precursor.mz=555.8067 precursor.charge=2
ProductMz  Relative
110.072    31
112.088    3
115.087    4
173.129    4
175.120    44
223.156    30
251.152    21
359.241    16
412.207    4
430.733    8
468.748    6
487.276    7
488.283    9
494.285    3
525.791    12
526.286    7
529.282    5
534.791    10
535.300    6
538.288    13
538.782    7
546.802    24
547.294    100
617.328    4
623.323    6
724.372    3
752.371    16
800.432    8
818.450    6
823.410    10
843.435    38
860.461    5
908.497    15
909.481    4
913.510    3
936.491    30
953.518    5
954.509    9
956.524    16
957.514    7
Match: HISREEALR
Match probability: 99%
PTMs: none
Chemical formula: C46H79N17O15
Calculated mass: 1109.5942 Da
Mass error: +4.2 ppm
Bond coverage: 7 of 8
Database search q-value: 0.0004
From protein: 3-methyl-2-oxobutanoate hydroxymethyltransferase (panB, A0A1M6DZG1)
Protein positions: 93-101
Observed mass: 1109.599 Da
Termini: one end was not made by the enzyme
Stretches of unproven order: S3-R4
What each peak is: H immonium (110.072) | R-NH3 immonium (112.088) | y1 (175.120) | a2 (223.156) | b2 (251.152) | y3 (359.241) | b7++ (412.207) | y7++ (430.733) | b8++ (468.748) | y8++ (487.276) | y4 (488.283) | b4 (494.285) | precursor-H2O++ (546.802) | precursor-NH3++ (547.294) | y5 (617.328) | b5 (623.323) | a6 (724.372) | b6 (752.371) | b7 (823.410) | y7-NH3 (843.435) | y7 (860.461) | a8 (908.497) | b8 (936.491) | y8-NH3 (956.524)

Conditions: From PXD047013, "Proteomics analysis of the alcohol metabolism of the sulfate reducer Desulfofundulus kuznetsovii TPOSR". Taxon: Desulfofundulus sp. TPOSR. Experimental condition: strain: TPOSR (DSM 110707); genome: GCF_011393055.1; material: cells; treatment: methanol (20 mM) as electron donor; time: mid-exponential phase. Peptides were generated by digestion with trypsin. For these measurements the instrument was Orbitrap Exploris 480 and fragmentation was done by HCD.